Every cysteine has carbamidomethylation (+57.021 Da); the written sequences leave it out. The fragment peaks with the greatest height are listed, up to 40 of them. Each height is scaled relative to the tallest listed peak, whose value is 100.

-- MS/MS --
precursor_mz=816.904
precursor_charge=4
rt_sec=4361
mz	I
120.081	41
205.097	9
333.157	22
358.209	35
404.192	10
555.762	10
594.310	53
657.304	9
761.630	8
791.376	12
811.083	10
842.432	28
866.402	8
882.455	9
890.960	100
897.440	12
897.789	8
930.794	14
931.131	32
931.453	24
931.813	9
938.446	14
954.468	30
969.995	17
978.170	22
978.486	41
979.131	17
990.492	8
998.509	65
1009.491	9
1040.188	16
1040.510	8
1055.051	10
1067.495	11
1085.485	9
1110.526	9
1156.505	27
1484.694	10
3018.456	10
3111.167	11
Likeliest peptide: FGQAATMEGIGAIGGTPPAFNRPAPGAEFAPNK, carrying a sodium ion in place of a proton (+21.982 Da) at an undetermined site
Confidence in the match: uncertain, 40%
Explained peaks: 120.08 [imm. F], 205.10 [b2], 333.16 [b3], 358.21 [y3], 404.19 [b4], 594.31 [y17³⁺], 842.43 [y16²⁺], 882.46 [y17-NH3²⁺], 890.96 [y17²⁺], 930.79 [y28³⁺], 931.13 [y28³⁺ M+1], 954.47 [y29³⁺], 970.00 [y19²⁺], 998.51 [y20²⁺], 1055.05 [y21²⁺], 1085.49 [b11], 1156.51 [b12], 1484.69 [b16]

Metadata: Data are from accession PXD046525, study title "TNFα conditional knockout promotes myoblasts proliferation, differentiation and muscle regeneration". The biological source of the sample is Mus musculus. Peptides were produced with trypsin as the protease. Instrument and fragmentation method: Orbitrap Exploris 480, HCD.